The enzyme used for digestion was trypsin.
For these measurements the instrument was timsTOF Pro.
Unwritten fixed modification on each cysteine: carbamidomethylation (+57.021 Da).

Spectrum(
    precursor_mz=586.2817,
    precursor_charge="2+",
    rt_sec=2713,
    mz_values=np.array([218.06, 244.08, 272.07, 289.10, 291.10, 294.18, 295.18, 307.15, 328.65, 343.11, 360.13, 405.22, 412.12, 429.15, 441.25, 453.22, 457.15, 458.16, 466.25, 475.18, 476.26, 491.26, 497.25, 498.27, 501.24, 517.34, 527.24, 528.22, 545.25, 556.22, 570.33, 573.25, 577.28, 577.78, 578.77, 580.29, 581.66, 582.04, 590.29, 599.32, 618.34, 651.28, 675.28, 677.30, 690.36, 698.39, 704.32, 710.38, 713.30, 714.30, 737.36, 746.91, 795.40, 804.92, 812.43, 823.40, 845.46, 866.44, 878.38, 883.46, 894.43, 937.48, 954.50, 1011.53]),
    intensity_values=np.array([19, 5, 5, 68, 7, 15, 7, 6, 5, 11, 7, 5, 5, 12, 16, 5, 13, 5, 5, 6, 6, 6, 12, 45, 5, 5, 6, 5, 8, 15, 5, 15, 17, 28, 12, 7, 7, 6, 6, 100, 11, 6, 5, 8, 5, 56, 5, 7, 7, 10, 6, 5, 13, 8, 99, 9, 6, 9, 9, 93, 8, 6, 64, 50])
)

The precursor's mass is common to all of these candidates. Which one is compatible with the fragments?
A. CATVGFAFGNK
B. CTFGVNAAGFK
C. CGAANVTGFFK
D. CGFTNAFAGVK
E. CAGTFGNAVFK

Candidate C, CGAANVTGFFK. For the b and y ions, the match counts are 1 for A, 3 for B, 14 for C, 3 for D and 5 for E.

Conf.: confident, 99%
Explained peaks:
ion	m/z
y2	294.18
y3	441.25
y4	498.27
y5	599.32
y6	698.39
y7	812.43
y8	883.46
y9	954.50
y10	1011.53
b2	218.06
b3	289.10
b4	360.13
b6	573.25
b9	878.38
y7-NH3	795.40
y8-NH3	866.44
y9-NH3	937.48
b5-NH3	457.15
b6-NH3	556.22
b8-H2O	713.30
b8-NH3	714.30
a6	545.25
prec-H2O++	577.28
int(VTGF)	405.22
int(TGFF)	453.22